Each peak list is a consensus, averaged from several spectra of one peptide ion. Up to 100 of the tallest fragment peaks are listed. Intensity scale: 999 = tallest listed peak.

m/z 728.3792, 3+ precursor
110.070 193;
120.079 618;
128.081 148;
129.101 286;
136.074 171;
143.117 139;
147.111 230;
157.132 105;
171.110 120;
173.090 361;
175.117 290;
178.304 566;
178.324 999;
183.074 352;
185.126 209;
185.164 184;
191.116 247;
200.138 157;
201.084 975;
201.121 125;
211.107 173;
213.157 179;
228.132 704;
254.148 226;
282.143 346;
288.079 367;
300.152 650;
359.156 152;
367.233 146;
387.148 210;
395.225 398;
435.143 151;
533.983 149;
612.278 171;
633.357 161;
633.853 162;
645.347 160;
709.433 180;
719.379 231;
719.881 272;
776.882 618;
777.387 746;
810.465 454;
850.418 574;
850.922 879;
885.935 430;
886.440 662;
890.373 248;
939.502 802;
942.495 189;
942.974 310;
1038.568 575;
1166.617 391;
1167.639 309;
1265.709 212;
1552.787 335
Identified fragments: {"Imm-F": 120.079, "y1-H2O": 129.101, "AV-CO internal": 143.117, "y1": 147.111, "LA-CO internal": 157.132, "AV internal": 171.110, "a2": 173.090, "b2-H2O": 183.074, "LA internal": 185.126, "VL-CO internal": 185.164, "VQ-CO internal": 200.138, "b2": 201.084, "SL internal": 201.121, "VL internal": 213.157, "VQ internal": 228.132, "b3-H2O": 282.143, "N[Deamidated]GD internal": 288.079, "b3": 300.152, "N[Deamidated]GDV internal": 387.148, "b4-H2O": 395.225, "FN[Deamidated]GD internal": 435.143, "y11^2": 633.357, "y11^2+i": 633.853, "y6": 709.433, "y13^2": 719.379, "y13^2+i": 719.881, "y14^2": 776.882, "y14^2+i": 777.387, "y7": 810.465, "y15^2": 850.418, "y15^2+i": 850.922, "y16^2": 885.935, "y16^2+i": 886.440, "y8": 939.502, "y17^2": 942.495, "y9": 1038.568, "y10": 1166.617, "y10+i": 1167.639, "y11": 1265.709, "y14": 1552.787}
Proposed peptide: EAVLAFN[Deamidated]GDVQVETFSSLKK (98%)
Mods: deamidation on N7; Chemical formula: C98H155N23O33; Matched intensity: 78%; Bonds covered: 13 of 19; Source protein: Probable GTP-binding protein EngB (engB, P0A6P7); Residues: 164-183

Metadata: The biological source of the sample is Escherichia coli. Spectra were acquired by HCD fragmentation.